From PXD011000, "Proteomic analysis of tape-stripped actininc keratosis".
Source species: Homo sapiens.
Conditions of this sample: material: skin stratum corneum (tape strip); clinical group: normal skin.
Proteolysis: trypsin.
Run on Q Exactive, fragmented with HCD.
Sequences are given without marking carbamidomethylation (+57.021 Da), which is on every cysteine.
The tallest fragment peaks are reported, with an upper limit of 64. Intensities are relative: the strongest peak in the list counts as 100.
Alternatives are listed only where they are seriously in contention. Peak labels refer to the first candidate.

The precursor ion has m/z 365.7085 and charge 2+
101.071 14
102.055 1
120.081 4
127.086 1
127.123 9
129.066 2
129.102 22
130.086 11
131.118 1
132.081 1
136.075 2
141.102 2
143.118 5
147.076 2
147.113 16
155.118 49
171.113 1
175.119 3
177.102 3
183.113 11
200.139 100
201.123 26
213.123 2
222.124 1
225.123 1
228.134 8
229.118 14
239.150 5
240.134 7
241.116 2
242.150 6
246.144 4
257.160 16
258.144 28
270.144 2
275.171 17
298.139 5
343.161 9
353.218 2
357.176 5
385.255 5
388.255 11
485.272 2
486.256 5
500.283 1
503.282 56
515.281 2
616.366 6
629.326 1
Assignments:
147.113  y1 +K
503.282  y4 +ELN
129.066  b2 +GA
228.134  b3 +V
357.176  b4 +E
129.102  y1-H2O
130.086  y1-NH3
485.272  y4-H2O
486.256  y4-NH3
101.071  a2
200.139  a3
143.118  internal AV-CO
171.113  internal AV
201.123  internal VE-CO
229.118  internal VE
102.055  imm. E
Candidate: GAVELNK (unlikely); alternatively GLGLDQK (unlikely)
Measured neutral mass: 729.402 Da